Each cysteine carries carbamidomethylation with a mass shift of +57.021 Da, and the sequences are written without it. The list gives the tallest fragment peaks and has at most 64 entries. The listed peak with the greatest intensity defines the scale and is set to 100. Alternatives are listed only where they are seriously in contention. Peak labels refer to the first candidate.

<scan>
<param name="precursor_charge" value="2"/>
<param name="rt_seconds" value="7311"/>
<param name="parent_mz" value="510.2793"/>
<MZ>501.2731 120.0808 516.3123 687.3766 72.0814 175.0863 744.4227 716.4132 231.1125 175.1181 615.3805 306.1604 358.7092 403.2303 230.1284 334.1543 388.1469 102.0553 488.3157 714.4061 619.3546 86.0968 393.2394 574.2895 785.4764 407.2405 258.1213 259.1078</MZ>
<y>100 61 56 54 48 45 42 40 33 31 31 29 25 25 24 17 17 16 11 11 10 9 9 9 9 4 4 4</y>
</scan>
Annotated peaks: 175.1181 y1 +R, 403.2303 y3 +VE, 516.3123 y4 +L, 615.3805 y5 +V, 744.4227 y6 +E, 258.1213 b2-H2O, 259.1078 b2-NH3, 388.1469 b3-NH3, 501.2731 precursor-H2O 2+, 72.0814 imm V, 86.0968 imm L/I, 102.0553 imm E, 120.0808 imm F
Suggested sequence: QFEVLVER
Probability: 99%
Modified residues: none; Chemical formula: C46H74N12O14; Explained intensity: 58%; Bonds covered: 5 of 7; Measured neutral mass: 1018.544 Da; Residues whose order the peaks leave open: Q1-F2, V6-E7

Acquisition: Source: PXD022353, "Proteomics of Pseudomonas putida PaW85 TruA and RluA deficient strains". The sample was obtained from Pseudomonas putida KT2440. Conditions of this sample: strain: PaW85 (KT2440 isogenic); material: whole cells; genotype: rluA deletion; medium: M9 glucose + casamino acids; time: mid-log phase. Protein cleavage by trypsin. Data acquired on LTQ Orbitrap XL.